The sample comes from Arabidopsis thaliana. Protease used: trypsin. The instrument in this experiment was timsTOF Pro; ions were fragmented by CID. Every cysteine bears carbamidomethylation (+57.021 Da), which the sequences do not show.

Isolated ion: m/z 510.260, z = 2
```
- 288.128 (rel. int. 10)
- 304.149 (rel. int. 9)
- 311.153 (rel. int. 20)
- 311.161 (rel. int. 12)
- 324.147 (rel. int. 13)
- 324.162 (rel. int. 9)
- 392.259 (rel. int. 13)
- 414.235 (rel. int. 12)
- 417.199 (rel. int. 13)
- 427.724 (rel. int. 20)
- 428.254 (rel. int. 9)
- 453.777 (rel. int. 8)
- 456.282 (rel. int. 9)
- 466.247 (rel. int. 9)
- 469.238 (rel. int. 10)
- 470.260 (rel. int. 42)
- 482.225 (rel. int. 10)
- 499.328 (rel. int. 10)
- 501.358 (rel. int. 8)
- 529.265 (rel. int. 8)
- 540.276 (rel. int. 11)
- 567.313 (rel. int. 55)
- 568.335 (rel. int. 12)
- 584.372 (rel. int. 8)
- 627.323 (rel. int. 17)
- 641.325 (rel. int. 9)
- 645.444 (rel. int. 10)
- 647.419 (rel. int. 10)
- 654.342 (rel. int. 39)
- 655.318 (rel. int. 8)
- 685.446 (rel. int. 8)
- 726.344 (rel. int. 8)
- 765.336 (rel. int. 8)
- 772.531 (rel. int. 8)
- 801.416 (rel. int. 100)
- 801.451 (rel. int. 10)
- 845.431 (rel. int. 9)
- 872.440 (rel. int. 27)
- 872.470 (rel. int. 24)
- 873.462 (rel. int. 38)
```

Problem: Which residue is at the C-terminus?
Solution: Lysine, K.

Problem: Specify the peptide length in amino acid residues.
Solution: Its length is 8 residues.

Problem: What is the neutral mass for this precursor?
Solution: It is 1018.505 Da, since (m/z − 1.00728) × 2 gives that value.

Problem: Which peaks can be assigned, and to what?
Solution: 470.260 -> y3+ +HWK, 567.313 -> y4+ +P, 654.342 -> y5+ +S, 801.416 -> y6+ +F, 872.440 -> y7+ +A, 427.724 -> y7-H2O++

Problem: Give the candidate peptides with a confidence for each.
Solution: {"FAFSPHWK": "confident"}

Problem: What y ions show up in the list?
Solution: y3, y4, y5, y6 and y7.

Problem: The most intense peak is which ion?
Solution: The m/z 801.416 peak is y6+, meaning the last 6 residues (FSPHWK), charge 1+.

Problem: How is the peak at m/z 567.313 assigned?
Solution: The peak at m/z 567.313 is the ion y4+, which here means the last 4 residues (PHWK), charge 1+.

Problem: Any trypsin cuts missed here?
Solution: No missed sites.